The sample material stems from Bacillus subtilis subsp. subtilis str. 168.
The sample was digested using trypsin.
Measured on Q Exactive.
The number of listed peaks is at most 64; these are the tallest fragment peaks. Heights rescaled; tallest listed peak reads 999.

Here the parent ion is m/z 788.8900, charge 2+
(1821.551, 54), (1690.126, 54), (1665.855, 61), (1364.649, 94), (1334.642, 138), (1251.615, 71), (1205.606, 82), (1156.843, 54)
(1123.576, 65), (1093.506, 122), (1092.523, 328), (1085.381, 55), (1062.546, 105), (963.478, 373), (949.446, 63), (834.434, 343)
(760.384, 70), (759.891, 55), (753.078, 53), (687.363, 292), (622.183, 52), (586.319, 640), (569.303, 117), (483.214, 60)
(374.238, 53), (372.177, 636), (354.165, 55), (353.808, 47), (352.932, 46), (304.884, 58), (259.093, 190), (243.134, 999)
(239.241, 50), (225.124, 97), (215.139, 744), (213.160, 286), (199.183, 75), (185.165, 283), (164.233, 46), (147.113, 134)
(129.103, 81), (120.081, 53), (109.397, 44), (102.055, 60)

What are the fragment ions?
{"147.113": "y1+ +K", "374.238": "y3+ +NI", "586.319": "y5+ +PD", "687.363": "y6+ +T", "834.434": "y7+ +F", "963.478": "y8+ +E", "1092.523": "y9+ +E", "1205.606": "y10+ +L", "1334.642": "y11+ +E", "243.134": "b2+ +LE", "372.177": "b3+ +E", "129.103": "y1-H2O+", "225.124": "b2-H2O+", "354.165": "b3-H2O+", "215.139": "a2+", "259.093": "EE internal", "102.055": "imm(E)", "120.081": "imm(F)"}

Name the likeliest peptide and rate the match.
{"LEELEEFTPDNIK": 0.99}

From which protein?
Glutamate--tRNA ligase (gltX, P22250), residues 418 to 430.

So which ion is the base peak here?
The signal at m/z 243.134 corresponds to b2+, namely the first 2 residues (LE), charge 1+.

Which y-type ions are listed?
y1, y3, y5, y6, y7, y8, y9, y10 and y11.

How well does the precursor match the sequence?
That is an error of -0.9 ppm, since the calculated m/z is 788.8907.